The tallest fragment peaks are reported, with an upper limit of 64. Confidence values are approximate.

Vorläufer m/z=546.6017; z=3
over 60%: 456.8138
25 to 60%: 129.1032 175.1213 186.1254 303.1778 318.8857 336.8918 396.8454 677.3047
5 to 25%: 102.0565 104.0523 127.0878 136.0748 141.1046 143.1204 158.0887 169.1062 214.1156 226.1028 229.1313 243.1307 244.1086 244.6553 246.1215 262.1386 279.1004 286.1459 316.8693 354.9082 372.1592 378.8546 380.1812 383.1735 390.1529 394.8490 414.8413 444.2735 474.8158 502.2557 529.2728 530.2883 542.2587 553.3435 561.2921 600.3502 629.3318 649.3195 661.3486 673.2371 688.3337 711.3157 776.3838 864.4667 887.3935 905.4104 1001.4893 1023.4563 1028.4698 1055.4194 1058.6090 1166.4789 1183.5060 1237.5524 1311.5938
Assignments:
175.1213: y1 +R
303.1778: y2 +Q
677.3047: y5 +MNE
776.3838: y6 +V
905.4104: y7 +E
1183.5060: y9 +YD
1311.5938: y10 +K
214.1156: b2 +NV
286.1459: y2-NH3
380.1812: y6-NH3++
887.3935: y7-H2O
1166.4789: y9-NH3
600.3502: b5-H2O
186.1254: a2
102.0565: imm E
104.0523: imm M
136.0748: imm Y
Top hit: NVLKYDEVMNEQR (99%)
Modifications: none; Chemical formula: C69H112N20O24S; Monoisotopic mass: 1636.7879 Da; Intensity explained: 30%; Bond coverage: 8 of 12; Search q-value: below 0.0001; Species: Corynebacterium glutamicum; Precursor neutral mass: 1636.783 Da

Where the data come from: The sample was taken from Corynebacterium glutamicum ATCC 13032. Conditions of this sample: strain: ATCC 13032; genotype: wild type; material: cells; medium: glucose minimal medium; time: late exponential phase; treatment: regular iron; dose: 36 µM iron. Proteolysis was carried out with trypsin. Instrument | TripleTOF 6600.